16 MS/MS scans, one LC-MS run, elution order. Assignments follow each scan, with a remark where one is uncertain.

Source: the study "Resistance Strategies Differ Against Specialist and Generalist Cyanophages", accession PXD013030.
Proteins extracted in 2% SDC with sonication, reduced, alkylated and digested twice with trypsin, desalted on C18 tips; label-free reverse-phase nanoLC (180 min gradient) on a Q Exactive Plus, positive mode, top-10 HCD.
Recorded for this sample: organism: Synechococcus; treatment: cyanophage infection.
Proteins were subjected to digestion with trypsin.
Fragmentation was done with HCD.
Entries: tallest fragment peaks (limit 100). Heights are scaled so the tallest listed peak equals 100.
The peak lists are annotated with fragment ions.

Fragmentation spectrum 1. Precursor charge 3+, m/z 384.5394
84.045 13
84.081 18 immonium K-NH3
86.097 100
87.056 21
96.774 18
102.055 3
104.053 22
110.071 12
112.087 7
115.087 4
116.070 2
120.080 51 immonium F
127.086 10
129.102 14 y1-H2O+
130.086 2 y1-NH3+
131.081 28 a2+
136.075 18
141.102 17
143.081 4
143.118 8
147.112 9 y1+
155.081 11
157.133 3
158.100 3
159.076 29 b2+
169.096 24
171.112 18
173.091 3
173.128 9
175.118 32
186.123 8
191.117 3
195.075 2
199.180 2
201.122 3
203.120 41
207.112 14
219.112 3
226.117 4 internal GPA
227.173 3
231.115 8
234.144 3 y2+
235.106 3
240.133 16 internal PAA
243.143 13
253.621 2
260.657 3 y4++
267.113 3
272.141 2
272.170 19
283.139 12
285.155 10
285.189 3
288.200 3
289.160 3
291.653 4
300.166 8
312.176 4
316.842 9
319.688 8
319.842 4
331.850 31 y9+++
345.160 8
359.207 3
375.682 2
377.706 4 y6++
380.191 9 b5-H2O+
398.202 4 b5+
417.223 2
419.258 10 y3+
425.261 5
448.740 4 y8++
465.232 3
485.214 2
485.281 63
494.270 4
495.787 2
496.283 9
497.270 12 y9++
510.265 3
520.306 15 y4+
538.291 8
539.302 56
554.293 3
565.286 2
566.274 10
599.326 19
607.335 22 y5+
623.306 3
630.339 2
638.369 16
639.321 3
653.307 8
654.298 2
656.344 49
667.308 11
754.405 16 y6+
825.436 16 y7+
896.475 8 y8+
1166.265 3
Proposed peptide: TGPAAFSTK(+57.02)SK
Est. probability: 90%
Molecular formula: C50H82N14O17; Error: -1.6 ppm; Backbone bonds with an ion: 9 of 10

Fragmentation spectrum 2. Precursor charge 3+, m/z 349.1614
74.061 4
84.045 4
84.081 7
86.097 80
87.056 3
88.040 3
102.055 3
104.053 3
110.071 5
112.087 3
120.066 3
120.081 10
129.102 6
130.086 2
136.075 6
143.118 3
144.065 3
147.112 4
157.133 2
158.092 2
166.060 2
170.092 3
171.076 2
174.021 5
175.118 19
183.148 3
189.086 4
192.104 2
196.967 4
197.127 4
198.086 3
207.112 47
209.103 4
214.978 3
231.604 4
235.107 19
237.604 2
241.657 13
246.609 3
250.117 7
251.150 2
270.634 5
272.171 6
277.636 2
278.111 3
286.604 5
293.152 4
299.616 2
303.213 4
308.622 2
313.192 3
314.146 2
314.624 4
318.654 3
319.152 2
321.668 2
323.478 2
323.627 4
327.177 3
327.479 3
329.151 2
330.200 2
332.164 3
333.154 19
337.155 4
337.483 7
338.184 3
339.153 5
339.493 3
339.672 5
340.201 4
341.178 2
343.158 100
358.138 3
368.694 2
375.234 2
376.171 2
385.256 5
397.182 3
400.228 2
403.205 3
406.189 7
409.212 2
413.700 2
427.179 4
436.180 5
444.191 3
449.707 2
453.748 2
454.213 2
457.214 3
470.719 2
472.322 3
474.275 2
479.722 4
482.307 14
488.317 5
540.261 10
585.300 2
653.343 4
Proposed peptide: no peptide assigned

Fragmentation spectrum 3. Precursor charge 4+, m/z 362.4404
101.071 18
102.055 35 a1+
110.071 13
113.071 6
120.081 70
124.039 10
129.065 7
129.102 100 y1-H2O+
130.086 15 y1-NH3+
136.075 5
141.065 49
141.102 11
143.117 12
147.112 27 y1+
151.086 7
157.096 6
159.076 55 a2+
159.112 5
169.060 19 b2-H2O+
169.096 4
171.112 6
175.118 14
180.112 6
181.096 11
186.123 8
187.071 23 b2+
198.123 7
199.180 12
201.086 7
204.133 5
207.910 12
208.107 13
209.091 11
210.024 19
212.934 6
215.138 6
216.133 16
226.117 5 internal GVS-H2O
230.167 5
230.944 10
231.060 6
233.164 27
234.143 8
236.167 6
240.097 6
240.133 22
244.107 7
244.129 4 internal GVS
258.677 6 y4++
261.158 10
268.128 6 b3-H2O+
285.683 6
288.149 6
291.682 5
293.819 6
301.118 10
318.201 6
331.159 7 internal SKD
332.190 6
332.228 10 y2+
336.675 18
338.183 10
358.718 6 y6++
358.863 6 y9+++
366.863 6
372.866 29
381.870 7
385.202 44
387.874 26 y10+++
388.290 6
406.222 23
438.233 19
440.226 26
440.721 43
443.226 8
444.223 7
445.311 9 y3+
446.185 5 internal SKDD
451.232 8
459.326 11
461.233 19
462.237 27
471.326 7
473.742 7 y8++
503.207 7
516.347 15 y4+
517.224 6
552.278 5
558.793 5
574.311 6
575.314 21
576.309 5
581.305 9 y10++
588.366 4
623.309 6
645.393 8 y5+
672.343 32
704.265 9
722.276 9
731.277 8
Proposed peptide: EGVSKDDAEALK(+57.02)K
Est. probability: 75%

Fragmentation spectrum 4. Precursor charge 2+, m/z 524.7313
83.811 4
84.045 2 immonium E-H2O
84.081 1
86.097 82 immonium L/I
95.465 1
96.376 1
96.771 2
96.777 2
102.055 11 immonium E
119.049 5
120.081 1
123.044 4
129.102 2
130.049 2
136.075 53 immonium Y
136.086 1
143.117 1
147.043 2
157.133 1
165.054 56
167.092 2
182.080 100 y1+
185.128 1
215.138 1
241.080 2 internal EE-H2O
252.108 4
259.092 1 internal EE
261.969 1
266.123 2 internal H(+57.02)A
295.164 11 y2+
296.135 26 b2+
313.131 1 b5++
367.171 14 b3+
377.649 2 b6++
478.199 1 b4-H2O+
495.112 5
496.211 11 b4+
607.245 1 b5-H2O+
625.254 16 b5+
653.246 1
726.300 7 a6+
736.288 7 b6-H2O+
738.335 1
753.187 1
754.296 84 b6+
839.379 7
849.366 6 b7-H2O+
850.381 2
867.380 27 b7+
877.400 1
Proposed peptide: TH(+57.02)AEEELY
Est. probability: 60%
Competing matches: (+57.02)-THAEEELY, 15%

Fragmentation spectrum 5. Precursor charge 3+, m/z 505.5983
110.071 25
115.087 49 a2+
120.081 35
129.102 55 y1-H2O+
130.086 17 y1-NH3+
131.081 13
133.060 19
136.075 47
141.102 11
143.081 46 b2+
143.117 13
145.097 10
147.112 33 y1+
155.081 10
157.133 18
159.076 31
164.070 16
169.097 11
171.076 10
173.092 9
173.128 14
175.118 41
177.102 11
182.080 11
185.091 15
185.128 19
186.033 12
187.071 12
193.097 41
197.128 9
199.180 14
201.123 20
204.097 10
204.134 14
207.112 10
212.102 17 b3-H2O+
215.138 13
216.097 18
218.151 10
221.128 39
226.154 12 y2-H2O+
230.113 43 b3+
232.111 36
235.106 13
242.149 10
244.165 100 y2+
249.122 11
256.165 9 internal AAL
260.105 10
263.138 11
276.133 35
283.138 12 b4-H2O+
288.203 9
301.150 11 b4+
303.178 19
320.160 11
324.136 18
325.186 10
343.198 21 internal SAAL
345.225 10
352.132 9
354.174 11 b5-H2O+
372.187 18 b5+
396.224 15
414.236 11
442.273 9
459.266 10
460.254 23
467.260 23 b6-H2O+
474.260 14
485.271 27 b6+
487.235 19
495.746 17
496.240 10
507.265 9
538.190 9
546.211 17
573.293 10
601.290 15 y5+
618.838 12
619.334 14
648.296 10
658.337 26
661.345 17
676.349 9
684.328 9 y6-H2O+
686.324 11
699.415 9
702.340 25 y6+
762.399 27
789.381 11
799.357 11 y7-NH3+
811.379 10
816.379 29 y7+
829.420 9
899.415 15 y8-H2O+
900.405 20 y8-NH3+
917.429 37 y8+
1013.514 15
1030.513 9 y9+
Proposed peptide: AASAALITNTNS(+27.99)QPK
Est. probability: 75%
Competing matches: AASAALITNT(+27.99)NSQPK, 10%

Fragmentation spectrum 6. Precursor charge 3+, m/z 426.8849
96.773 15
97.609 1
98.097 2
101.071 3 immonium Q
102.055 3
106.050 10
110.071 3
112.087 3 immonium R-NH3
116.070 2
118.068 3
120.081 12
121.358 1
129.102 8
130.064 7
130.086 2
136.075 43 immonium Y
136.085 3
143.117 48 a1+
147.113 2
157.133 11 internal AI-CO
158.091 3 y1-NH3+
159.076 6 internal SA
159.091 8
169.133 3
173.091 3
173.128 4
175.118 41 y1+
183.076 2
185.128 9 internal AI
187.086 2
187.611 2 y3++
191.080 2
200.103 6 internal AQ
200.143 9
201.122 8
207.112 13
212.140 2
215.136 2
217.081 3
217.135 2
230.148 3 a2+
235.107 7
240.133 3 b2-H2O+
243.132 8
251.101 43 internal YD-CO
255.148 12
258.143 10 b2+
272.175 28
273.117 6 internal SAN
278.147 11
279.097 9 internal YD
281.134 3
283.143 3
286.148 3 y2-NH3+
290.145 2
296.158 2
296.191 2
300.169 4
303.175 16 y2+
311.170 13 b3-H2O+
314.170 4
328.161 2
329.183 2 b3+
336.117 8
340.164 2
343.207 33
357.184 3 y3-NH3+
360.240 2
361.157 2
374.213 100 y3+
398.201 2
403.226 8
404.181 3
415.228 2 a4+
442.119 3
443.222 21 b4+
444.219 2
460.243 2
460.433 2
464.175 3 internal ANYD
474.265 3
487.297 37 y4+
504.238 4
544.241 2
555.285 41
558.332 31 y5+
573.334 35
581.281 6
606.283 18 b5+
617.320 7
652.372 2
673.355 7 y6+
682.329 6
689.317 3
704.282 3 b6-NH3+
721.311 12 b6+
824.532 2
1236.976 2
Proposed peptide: (+57.02)-LSANYDAIAQR
Est. probability: 75%

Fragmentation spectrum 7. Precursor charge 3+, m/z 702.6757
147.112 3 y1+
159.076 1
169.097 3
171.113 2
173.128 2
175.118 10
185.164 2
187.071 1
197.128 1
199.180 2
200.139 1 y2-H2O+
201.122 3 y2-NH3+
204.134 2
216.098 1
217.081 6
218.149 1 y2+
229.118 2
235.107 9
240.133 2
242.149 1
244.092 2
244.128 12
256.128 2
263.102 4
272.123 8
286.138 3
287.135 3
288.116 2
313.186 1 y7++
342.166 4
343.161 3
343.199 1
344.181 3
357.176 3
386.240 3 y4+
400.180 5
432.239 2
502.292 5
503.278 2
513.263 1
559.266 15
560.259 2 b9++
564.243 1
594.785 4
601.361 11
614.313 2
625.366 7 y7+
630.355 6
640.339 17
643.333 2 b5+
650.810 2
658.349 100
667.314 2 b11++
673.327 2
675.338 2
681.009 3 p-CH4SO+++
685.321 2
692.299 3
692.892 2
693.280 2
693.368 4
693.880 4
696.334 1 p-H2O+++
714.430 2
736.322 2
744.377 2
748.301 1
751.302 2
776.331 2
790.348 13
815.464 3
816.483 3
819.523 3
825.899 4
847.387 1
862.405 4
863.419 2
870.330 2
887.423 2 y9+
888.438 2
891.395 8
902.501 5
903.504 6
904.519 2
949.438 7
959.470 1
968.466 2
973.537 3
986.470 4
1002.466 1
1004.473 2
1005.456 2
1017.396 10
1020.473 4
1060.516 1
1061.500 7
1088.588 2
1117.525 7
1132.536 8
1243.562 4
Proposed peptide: MQNLRPDYTVDM(+15.99)PAAPAAK via the M+1 peak
Est. probability: 70%

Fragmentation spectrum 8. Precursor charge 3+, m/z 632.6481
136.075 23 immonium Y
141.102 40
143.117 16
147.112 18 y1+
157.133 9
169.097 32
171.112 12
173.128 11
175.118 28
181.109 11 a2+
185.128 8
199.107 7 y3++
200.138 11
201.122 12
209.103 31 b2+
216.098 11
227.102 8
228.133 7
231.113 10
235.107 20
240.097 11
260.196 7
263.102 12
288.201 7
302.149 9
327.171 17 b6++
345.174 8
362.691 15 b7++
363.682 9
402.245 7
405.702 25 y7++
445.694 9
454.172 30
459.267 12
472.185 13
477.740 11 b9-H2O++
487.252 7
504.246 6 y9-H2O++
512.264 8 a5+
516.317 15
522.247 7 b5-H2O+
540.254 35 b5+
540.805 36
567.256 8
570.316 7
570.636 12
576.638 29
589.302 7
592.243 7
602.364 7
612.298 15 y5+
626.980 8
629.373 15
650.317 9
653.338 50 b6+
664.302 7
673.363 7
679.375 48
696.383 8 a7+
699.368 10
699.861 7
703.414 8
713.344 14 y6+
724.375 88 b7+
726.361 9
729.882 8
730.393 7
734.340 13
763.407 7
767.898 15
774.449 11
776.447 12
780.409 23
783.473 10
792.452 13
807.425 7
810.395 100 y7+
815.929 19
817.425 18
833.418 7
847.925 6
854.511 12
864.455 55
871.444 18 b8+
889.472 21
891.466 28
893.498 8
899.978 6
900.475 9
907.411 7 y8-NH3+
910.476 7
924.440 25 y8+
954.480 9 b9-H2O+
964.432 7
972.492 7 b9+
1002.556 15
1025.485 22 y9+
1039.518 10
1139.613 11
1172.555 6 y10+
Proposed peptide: HAP(+15.99)AFLAFTNPTTNSYK
Est. probability: 70%

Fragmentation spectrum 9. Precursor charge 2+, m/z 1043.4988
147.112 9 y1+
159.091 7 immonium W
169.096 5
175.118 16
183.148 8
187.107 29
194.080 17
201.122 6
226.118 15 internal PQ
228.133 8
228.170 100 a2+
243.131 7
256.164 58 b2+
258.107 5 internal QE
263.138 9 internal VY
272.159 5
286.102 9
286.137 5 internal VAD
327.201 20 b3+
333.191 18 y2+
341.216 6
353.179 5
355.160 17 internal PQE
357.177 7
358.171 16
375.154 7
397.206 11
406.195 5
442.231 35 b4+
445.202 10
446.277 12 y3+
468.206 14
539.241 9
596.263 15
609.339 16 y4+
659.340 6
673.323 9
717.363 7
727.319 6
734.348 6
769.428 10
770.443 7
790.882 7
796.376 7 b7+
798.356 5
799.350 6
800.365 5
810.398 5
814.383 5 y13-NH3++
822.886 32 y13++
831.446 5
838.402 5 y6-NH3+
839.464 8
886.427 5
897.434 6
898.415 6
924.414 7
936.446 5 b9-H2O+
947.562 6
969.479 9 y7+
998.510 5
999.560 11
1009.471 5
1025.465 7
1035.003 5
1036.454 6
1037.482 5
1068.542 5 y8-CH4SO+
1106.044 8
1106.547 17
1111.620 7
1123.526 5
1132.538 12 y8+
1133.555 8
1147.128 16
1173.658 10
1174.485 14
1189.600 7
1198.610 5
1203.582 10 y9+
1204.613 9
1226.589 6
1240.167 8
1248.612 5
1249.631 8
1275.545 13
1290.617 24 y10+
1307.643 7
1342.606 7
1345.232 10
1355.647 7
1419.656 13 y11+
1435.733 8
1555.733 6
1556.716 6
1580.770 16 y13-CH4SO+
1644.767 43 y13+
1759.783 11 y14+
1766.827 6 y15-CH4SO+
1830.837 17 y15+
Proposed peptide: (+57.02)-VVADPQESAYNM(+15.99)VYLWK
Est. probability: 65%

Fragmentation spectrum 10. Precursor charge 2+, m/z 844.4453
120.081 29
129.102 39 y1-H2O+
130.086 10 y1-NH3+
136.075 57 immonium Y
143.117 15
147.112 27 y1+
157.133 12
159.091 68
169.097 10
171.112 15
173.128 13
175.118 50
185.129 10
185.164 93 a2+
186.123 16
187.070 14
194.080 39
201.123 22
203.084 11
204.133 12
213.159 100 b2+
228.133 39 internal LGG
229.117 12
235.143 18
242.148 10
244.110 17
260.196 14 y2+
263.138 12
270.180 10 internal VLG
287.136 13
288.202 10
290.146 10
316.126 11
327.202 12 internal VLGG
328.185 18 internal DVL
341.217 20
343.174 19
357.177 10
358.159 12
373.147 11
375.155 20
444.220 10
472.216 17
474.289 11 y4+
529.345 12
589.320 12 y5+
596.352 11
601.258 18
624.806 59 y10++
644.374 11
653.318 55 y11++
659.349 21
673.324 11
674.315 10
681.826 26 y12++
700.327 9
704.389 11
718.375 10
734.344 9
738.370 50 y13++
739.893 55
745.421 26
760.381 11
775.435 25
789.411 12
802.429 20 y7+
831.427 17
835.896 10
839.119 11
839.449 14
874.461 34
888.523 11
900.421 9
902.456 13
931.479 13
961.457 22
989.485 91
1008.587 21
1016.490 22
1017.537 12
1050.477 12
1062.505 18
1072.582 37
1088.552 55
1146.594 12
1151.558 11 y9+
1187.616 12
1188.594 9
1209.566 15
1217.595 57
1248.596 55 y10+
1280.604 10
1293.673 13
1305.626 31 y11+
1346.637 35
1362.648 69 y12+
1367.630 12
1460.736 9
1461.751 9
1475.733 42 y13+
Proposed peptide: IVLGGPYE(+57.02)NVDDVLK
Est. probability: 60%

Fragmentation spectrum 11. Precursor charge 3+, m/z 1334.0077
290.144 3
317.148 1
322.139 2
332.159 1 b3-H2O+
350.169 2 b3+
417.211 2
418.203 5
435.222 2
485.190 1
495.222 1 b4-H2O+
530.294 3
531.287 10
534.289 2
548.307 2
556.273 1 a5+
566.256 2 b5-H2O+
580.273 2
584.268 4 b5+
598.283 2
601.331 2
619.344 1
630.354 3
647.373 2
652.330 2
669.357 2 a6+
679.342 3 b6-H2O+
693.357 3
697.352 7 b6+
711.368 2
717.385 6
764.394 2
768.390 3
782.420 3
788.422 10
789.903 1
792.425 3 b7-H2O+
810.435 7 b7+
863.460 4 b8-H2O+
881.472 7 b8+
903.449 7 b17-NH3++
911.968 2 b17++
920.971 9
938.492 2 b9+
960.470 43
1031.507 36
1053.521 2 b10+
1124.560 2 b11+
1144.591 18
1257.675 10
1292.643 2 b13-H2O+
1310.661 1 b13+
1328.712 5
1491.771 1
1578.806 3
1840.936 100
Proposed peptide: YVSYALLAGDASVLQDRC(+57.02)LN(+0.98)GLRETYAALGVPTGSAAR
Est. probability: 80%
Competing matches: YVSYALLAGDASVLQDRC(+57.02)LNGLRETYAALGVPTGSAAR via the M+1 peak, 5%

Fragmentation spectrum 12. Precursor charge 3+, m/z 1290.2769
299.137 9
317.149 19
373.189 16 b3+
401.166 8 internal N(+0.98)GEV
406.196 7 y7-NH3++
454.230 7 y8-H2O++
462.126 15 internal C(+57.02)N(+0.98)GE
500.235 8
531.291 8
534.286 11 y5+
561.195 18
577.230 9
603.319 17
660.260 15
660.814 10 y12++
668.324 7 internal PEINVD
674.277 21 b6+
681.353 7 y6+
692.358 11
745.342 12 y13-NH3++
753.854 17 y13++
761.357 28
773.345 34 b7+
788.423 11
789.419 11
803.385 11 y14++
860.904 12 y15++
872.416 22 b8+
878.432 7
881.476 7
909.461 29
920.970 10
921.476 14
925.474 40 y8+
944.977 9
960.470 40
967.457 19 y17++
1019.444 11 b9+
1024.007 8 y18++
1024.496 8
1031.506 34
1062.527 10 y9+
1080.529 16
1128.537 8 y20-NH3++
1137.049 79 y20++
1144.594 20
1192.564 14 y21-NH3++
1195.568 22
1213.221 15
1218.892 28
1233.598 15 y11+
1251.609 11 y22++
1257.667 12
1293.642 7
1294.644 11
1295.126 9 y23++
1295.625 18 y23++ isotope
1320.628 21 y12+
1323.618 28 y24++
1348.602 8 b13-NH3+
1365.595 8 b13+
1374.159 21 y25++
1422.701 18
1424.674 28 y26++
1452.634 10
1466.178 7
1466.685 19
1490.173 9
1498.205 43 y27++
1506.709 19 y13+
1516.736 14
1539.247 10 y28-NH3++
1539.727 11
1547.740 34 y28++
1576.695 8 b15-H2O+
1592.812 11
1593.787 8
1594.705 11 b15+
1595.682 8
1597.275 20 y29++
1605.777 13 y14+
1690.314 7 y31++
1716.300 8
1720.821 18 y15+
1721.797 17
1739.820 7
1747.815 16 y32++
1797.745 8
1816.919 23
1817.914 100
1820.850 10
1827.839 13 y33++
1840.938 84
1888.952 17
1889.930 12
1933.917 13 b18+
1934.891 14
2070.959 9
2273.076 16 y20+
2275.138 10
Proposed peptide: VIC(+57.02)N(+0.98)GEVVM(+15.99)TTGSTQPEINVDVWSGNHPFFTGTQK via the M+2 peak
Est. probability: 90%
Molecular formula: C168H256N44O57S2; Backbone bonds with an ion: 23 of 34

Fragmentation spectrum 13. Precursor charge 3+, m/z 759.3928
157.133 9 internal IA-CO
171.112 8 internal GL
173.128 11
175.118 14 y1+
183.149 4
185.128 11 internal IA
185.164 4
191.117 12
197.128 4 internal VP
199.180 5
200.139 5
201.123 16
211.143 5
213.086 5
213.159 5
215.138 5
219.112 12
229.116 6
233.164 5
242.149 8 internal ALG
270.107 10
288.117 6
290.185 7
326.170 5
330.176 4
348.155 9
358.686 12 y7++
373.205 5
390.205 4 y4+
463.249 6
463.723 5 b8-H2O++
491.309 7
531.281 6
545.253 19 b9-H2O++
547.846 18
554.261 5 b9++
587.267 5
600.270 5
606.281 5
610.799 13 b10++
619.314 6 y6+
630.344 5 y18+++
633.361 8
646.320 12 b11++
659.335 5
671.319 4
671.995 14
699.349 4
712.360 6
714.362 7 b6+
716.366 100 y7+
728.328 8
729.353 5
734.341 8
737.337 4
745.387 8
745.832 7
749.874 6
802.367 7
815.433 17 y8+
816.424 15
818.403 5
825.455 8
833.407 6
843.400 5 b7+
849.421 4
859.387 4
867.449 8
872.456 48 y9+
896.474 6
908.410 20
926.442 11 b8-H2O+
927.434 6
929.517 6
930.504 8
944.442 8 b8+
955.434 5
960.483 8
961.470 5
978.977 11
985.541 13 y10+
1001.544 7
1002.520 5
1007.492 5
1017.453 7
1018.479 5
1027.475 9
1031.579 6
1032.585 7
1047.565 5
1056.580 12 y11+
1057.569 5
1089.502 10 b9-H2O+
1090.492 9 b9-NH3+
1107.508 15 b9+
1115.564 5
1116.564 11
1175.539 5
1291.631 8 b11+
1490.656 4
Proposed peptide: C(+57.02)LNGLK(+27.99)ETYIALGVPTQSAGR
Est. probability: 40%
Competing matches: (+27.99)-C(+57.02)LNGLKETYIALGVPTQSAGR, 30%

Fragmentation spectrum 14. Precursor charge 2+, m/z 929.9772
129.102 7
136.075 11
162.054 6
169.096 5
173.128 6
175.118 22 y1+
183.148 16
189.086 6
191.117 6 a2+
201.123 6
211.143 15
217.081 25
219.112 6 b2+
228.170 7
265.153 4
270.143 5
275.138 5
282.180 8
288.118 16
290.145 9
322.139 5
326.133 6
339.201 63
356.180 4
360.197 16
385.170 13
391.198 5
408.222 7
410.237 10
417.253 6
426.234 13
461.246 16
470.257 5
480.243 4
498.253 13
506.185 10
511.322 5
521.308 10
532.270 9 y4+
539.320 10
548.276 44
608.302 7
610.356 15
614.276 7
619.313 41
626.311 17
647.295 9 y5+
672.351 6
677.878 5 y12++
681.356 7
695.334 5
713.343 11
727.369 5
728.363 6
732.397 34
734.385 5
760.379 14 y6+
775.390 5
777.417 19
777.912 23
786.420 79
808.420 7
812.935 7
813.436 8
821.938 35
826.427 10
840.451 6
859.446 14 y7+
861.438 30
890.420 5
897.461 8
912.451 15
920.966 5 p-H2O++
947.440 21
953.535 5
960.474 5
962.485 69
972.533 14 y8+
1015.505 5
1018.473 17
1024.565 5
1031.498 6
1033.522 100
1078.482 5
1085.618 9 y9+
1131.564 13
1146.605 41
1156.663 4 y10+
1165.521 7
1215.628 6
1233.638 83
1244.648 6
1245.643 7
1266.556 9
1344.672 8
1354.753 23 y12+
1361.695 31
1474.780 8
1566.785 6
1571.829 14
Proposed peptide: FANGDPTALLVIDN(+0.98)ELR
Est. probability: 85%
Molecular formula: C82H131N21O28; Error: -4.0 ppm; Backbone bonds with an ion: 10 of 16

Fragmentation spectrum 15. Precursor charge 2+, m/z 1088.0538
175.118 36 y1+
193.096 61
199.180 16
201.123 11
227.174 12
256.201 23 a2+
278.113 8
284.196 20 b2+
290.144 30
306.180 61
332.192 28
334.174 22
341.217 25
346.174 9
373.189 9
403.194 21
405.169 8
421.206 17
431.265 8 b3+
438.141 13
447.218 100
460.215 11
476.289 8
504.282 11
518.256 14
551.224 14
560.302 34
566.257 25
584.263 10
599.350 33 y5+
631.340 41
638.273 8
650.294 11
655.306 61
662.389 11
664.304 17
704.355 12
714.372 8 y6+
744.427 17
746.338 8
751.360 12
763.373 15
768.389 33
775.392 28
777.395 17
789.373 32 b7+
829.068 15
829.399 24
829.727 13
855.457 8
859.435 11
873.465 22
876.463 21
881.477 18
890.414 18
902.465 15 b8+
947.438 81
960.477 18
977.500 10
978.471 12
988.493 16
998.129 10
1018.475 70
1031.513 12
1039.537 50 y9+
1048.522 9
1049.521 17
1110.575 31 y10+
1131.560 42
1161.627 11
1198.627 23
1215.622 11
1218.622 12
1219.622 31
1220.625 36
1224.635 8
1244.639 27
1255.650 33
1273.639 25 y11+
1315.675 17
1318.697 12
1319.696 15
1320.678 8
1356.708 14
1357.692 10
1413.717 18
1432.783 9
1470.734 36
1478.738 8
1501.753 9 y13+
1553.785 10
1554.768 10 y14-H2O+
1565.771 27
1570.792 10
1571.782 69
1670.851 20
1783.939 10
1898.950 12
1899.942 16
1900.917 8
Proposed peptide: (+57.02)-ILFDGADLYAPEVDPVEVR
Est. probability: 65%

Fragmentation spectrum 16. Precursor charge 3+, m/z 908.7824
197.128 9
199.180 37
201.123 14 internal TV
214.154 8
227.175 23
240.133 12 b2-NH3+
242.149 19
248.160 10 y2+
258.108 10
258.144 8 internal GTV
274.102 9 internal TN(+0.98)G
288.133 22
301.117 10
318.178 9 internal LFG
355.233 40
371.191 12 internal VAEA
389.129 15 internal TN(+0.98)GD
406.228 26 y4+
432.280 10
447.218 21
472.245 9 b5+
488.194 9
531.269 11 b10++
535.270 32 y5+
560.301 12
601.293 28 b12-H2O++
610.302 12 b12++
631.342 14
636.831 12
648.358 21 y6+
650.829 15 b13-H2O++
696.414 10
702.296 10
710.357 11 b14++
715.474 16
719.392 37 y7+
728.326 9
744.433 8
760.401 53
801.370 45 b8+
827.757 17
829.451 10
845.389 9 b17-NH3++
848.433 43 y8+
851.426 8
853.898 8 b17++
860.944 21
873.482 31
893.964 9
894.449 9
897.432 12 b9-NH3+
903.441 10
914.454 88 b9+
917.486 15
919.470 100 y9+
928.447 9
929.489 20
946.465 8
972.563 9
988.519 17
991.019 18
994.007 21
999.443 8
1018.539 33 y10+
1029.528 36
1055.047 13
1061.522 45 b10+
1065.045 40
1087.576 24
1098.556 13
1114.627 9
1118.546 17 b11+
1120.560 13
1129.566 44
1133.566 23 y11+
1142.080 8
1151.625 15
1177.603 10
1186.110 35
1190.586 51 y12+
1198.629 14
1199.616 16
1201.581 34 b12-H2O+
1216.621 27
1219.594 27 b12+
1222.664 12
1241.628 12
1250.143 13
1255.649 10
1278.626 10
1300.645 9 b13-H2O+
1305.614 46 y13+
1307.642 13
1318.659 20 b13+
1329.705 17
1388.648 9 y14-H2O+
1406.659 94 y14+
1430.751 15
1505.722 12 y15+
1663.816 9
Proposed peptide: KQTGGDDVLFGTVTN(+0.98)GDVAEAIESATK
Est. probability: 90%
Molecular formula: C115H186N30O46; Error: +4.3 ppm; Backbone bonds with an ion: 18 of 26